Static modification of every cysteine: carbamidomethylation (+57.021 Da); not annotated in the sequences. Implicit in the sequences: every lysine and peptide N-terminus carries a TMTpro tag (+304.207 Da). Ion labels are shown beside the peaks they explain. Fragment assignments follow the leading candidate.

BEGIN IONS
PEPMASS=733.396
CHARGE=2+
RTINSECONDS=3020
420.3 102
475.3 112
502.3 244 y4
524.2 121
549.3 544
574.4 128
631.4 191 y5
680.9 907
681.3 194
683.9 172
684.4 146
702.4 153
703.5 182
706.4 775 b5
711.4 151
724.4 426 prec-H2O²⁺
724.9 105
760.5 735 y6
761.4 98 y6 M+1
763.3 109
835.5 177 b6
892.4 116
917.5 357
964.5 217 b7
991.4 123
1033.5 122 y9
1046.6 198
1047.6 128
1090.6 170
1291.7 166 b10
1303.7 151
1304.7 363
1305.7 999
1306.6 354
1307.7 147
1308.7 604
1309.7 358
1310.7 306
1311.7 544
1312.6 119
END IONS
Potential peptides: {"GAGTDEETLIR": "90%", "AVVEVDESGTR": "5%"}
More than one peptide fits the precursor and some of the fragments.
Elemental formula: C55[13C]7H105N15[15N]2O23
Share of listed intensity explained: 28%
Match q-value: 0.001
Order not shown by the fragments: G1-A2, G3-D5, T8-I10

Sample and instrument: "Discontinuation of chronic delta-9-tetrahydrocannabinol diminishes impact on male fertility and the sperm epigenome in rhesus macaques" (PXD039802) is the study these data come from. Sample organism: Macaca mulatta. Sample conditions: run type: fraction series; material: seminal fluid; mixed conditions: pre-THC, moderate THC, heavy THC and post-discontinuation samples plus pooled reference. The proteins underwent trypsin digestion. Acquisition was done on Orbitrap Fusion. Fragment tolerance: 0.5 m/z.